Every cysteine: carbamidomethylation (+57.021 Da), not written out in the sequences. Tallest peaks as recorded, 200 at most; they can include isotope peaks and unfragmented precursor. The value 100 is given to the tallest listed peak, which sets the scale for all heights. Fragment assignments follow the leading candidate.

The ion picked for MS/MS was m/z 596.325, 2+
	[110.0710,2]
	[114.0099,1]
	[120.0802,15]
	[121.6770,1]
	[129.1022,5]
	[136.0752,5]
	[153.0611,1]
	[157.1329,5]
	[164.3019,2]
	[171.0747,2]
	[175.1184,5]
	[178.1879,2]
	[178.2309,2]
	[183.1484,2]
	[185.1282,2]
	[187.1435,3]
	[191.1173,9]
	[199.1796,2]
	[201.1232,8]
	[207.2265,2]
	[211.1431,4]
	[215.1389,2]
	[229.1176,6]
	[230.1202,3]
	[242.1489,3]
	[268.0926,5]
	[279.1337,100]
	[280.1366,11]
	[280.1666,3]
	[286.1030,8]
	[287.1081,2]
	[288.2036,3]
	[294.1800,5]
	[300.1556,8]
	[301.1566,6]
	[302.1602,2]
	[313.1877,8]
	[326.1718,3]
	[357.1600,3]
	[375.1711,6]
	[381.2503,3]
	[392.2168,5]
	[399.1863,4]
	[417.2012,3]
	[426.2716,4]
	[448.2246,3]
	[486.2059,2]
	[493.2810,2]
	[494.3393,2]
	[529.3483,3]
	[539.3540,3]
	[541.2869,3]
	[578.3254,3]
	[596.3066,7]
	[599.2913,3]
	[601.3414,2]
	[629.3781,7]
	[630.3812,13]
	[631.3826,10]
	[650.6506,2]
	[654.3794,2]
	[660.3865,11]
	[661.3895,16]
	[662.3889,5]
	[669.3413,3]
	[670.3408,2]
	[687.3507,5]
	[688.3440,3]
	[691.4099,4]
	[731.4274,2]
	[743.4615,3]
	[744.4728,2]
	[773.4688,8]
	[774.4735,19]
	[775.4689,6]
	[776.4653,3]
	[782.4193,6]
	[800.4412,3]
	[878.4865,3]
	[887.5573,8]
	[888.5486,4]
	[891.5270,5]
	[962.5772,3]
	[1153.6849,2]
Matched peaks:
- 279.1337: y2
- 280.1366: y2 M+1
- 313.1877: b3
- 782.4193: b7-H2O
- 375.1711: internal-LCT
- 687.3507: b6
- 157.1329: a2
- 136.0752: immonium Y
- 392.2168: y3
- 426.2716: b4
- 800.4412: b7
- 357.1600: internal-LCT-H2O
- 669.3413: b6-H2O
- 185.1282: b2
- 670.3408: b6-H2O M+1
Sequences that fit:
1. ALQLCTLLPY (secure, 99%)
Modifications: only the fixed ones
Cleavages seen: 6 of 9
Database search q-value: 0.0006
From protein: Diacylglycerol kinase epsilon (DGKE, P52429)
Position in protein: 260-269
Taxon: Homo sapiens
Cleavage: one end was not made by the enzyme

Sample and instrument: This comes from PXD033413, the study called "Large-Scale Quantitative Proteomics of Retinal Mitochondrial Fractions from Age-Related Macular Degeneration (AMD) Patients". Organism of origin: Homo sapiens. Recorded for this sample: material: retinal pigment epithelium, organelle-enriched fraction; clinical group: no AMD (Minnesota Grading System stage 1). The digest was prepared with trypsin. Acquisition was done on Orbitrap Fusion Lumos.